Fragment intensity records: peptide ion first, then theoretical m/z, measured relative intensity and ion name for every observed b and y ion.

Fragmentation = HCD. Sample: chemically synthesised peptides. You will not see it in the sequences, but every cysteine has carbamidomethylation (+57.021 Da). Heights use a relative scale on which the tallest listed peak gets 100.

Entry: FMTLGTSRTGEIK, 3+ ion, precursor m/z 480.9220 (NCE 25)
147.1128 4 y(1)
260.1969 8 y(2)
279.1162 8 b(2)
380.1638 3 b(3)
446.2484 1 y(8)++
474.7591 13 y(9)++
531.3011 14 y(10)++
581.8250 100 y(11)++
647.3452 24 y(12)++
948.5109 5 y(9)

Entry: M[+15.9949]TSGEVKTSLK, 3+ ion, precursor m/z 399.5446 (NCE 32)
147.1128 100 y(1)
224.6419 3 y(4)++
249.0903 15 b(2)
260.1969 18 y(2)
288.6894 7 y(5)++
338.2236 26 y(6)++
347.2289 20 y(3)
402.7449 6 y(7)++
431.2556 56 y(8)++
448.2766 76 y(4)
474.7717 89 y(9)++
525.2955 9 y(10)++
576.3715 47 y(5)
675.4399 25 y(6)
804.4825 8 y(7)
861.5040 12 y(8)
948.5360 3 y(9)

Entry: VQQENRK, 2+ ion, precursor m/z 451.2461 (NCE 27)
147.1128 12 y(1)
228.1343 36 b(2)
337.6826 7 y(5)++
356.1928 4 b(3)
378.1934 2 b(6)++
401.7119 37 y(6)++
417.2568 12 y(3)
546.2994 21 y(4)
674.3580 100 y(5)
755.3795 1 b(6)
802.4166 12 y(6)

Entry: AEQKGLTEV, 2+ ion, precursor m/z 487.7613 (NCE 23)
118.0863 64 y(1)
201.0870 79 b(2)
247.1288 23 y(2)
314.1767 1 b(6)++
329.1456 14 b(3)
348.1765 21 y(3)
364.7005 9 b(7)++
387.7214 15 y(7)++
429.2218 46 b(8)++
452.2427 8 y(8)++
457.2405 7 b(4)
461.2606 1 y(4)
514.2620 4 b(5)
518.2820 4 y(5)
627.3461 42 b(6)
646.3770 25 y(6)
728.3937 63 b(7)
774.4356 91 y(7)
857.4363 100 b(8)
903.4782 4 y(8)

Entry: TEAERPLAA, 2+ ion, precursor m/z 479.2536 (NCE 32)
161.0921 7 y(2)
231.0975 28 b(2)
294.1428 1 b(5)++
302.1347 3 b(3)
328.6899 1 y(6)++
342.6692 1 b(6)++
371.2289 3 y(4)
399.2112 1 b(7)++
434.7298 1 b(8)++
527.3300 6 y(5)
587.2784 4 b(5)
656.3726 16 y(6)
727.4097 100 y(7)
797.4152 6 b(7)
856.4523 10 y(8)
868.4523 3 b(8)

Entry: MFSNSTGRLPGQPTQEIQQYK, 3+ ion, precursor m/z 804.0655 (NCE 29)
147.1128 8 y(1)
279.1162 46 b(2)
310.1761 17 y(2)
366.1482 17 b(3)
438.2347 13 y(3)
441.2003 3 b(8)++
480.1911 3 b(4)
497.7424 2 b(9)++
566.2933 16 y(4)
567.2231 4 b(5)
567.7931 42 y(9)++
638.8088 4 b(12)++
679.3774 15 y(5)
687.3351 2 b(13)++
708.8595 9 y(12)++
808.4199 20 y(6)
843.4521 3 y(14)++
871.9628 20 y(15)++
881.3934 10 b(8)
922.4867 31 y(16)++
936.4785 21 y(7)
966.0027 36 y(17)++
994.4775 15 b(9)
1023.0242 31 y(18)++
1037.5262 14 y(8)
1066.5402 100 y(19)++
1132.5419 5 b(20)++
1134.5790 63 y(9)
1140.0743 18 y(20)++
1148.5518 7 b(11)
1276.6102 34 b(12)
1319.6591 5 y(11)
1416.7118 9 y(12)

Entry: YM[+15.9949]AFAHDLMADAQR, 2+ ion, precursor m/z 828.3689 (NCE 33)
175.1190 34 y(1)
303.1775 5 y(2)
311.1060 50 b(2)
374.2146 90 y(3)
382.1431 50 b(3)
489.2416 14 y(4)
528.7482 47 y(9)++
560.2787 28 y(5)
564.2667 16 y(10)++
600.2487 6 b(5)
637.8010 18 y(11)++
673.3195 51 y(12)++
691.3192 41 y(6)
737.3076 8 b(6)
746.8372 10 y(13)++
804.4033 68 y(7)
852.3345 11 b(7)
919.4302 86 y(8)
965.4186 5 b(8)
1056.4891 100 y(9)
1096.4591 4 b(9)
1127.5262 74 y(10)
1274.5946 31 y(11)
1282.5231 6 b(11)
1345.6317 38 y(12)

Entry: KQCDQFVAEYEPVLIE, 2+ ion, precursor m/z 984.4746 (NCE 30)
148.0604 17 y(1)
261.1445 41 y(2)
374.2286 17 y(3)
489.2291 12 b(8)++
532.2184 16 b(4)
553.7504 32 b(9)++
570.3497 65 y(5)
635.2820 22 b(10)++
660.2770 14 b(5)
699.8033 13 b(11)++
748.3297 22 b(12)++
797.8640 5 b(13)++
807.3454 30 b(6)
906.4138 64 b(7)
977.4509 38 b(8)
1106.4935 63 b(9)
1269.5569 32 b(10)
1398.5995 100 b(11)
1594.7206 13 b(13)

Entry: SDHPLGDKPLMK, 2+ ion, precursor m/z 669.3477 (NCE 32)
147.1128 47 y(1)
278.1533 24 y(2)
340.1252 95 b(3)
488.2901 40 y(4)
499.7888 34 y(9)++
568.3182 42 y(10)++
616.3851 33 y(5)
722.3104 20 b(7)
788.4335 34 y(7)
998.5703 100 y(9)

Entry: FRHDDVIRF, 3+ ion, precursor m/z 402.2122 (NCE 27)
166.0863 6 y(1)
218.1394 1 y(3)++
221.1215 16 b(3)++
267.6736 1 y(4)++
278.6350 38 b(4)++
304.1768 14 b(2)
322.1874 12 y(2)
336.1484 100 b(5)++
385.6826 7 b(6)++
435.2714 75 y(3)
441.2357 18 b(3)
451.2299 9 y(7)++
520.2752 4 b(8)++
529.2805 20 y(8)++
534.3398 44 y(4)
556.2626 6 b(4)
649.3668 34 y(5)
671.2896 30 b(5)
764.3937 15 y(6)
770.3580 6 b(6)

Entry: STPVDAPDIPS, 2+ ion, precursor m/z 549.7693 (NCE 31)
106.0499 1 y(1)
189.0870 4 b(2)
203.1026 100 y(2)
286.1397 1 b(3)
316.1867 1 y(3)
385.2082 1 b(4)
500.2351 1 b(5)
528.2664 3 y(5)
571.2722 3 b(6)
783.3519 1 b(8)
896.4360 3 b(9)

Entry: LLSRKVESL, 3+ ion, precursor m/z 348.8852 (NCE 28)
132.1019 24 y(1)
219.1339 28 y(2)
227.1754 5 b(2)
299.7054 1 b(5)++
314.2074 1 b(3)
348.1765 1 y(3)
349.2396 3 b(6)++
366.2242 2 y(6)++
409.7402 63 y(7)++
413.7609 2 b(7)++
457.2769 24 b(8)++
466.2822 100 y(8)++
470.3085 1 b(4)
575.3399 1 y(5)
598.4035 2 b(5)
697.4719 1 b(6)
731.4410 2 y(6)
818.4730 9 y(7)
826.5145 1 b(7)

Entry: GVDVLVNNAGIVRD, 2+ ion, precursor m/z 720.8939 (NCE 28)
134.0448 1 y(1)
157.0972 11 b(2)
272.1241 84 b(3)
290.1459 26 y(2)
371.1925 66 b(4)
389.2143 26 y(3)
429.7250 1 y(8)++
479.2592 2 y(9)++
484.2766 50 b(5)
502.2984 6 y(4)
535.8013 6 y(10)++
559.3198 32 y(5)
583.3450 16 b(6)
585.3355 4 y(11)++
630.3569 20 y(6)
642.8489 1 y(12)++
654.3751 1 b(13)++
697.3879 2 b(7)
744.3999 24 y(7)
811.4308 2 b(8)
858.4428 100 y(8)
882.4680 3 b(9)
939.4894 2 b(10)
957.5112 98 y(9)
1052.5735 2 b(11)
1070.5953 62 y(10)
1151.6418 1 b(12)
1169.6637 5 y(11)
1284.6907 7 y(12)

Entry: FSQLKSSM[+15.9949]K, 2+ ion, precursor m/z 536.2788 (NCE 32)
147.1128 100 y(1)
235.1077 23 b(2)
363.1663 16 b(3)
419.2286 10 y(7)++
462.7446 57 y(8)++
468.2122 37 y(4)
476.2504 18 b(4)
596.3073 33 y(5)
709.3913 25 y(6)
837.4499 20 y(7)